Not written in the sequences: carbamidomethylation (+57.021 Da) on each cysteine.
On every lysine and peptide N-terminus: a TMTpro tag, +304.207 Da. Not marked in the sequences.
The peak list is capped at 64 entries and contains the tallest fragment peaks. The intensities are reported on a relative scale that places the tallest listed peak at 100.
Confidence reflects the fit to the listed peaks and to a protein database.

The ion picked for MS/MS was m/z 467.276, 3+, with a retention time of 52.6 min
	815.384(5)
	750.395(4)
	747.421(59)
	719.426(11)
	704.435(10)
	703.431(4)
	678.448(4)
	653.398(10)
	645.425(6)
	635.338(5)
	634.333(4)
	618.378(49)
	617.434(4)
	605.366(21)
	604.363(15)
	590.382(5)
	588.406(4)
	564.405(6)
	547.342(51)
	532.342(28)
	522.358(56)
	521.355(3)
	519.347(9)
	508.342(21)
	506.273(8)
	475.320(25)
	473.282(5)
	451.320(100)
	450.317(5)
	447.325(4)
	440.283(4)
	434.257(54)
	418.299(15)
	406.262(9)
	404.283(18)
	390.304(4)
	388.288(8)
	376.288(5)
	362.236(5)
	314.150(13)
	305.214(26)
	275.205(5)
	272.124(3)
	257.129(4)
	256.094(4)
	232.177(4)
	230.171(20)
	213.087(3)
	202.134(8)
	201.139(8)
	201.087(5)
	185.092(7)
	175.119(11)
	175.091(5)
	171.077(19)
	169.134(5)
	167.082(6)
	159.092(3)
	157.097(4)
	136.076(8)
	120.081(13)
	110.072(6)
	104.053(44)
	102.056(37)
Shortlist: {"ELAEMAK": 0.99}
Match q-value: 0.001
Observed mass: 1398.806 Da
Residues the ladder does not order: none
Peak labels:
	815.384(5) "?"
	750.395(4) "?"
	747.421(59) "b4"
	719.426(11) "a4"
	704.435(10) "?"
	703.431(4) "?"
	678.448(4) "?"
	653.398(10) "y3"
	645.425(6) "?"
	635.338(5) "?"
	634.333(4) "?"
	618.378(49) "b3"
	617.434(4) "?"
	605.366(21) "?"
	604.363(15) "?"
	590.382(5) "a3"
	588.406(4) "?"
	564.405(6) "?"
	547.342(51) "b2"
	532.342(28) "?"
	522.358(56) "y2"
	521.355(3) "?"
	519.347(9) "a2"
	508.342(21) "?"
	506.273(8) "?"
	475.320(25) "?"
	473.282(5) "?"
	451.320(100) "y1"
	450.317(5) "?"
	447.325(4) "?"
	440.283(4) "?"
	434.257(54) "b1"
	418.299(15) "?"
	406.262(9) "a1"
	404.283(18) "?"
	390.304(4) "?"
	388.288(8) "?"
	376.288(5) "?"
	362.236(5) "?"
	314.150(13) "?"
	305.214(26) "whole tag"
	275.205(5) "?"
	272.124(3) "?"
	257.129(4) "?"
	256.094(4) "?"
	232.177(4) "?"
	230.171(20) "?"
	213.087(3) "?"
	202.134(8) "?"
	201.139(8) "?"
	201.087(5) "int. AE"
	185.092(7) "?"
	175.119(11) "?"
	175.091(5) "?"
	171.077(19) "?"
	169.134(5) "?"
	167.082(6) "?"
	159.092(3) "?"
	157.097(4) "?"
	136.076(8) "?"
	120.081(13) "?"
	110.072(6) "?"
	104.053(44) "Imm-M"
	102.056(37) "Imm-E"

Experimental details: Taxon: Arabidopsis thaliana. The sample: material: seedlings; medium: MS solid medium. Protease for the digest: trypsin. Fragment spectra were generated by HCD and measured on Q Exactive HF.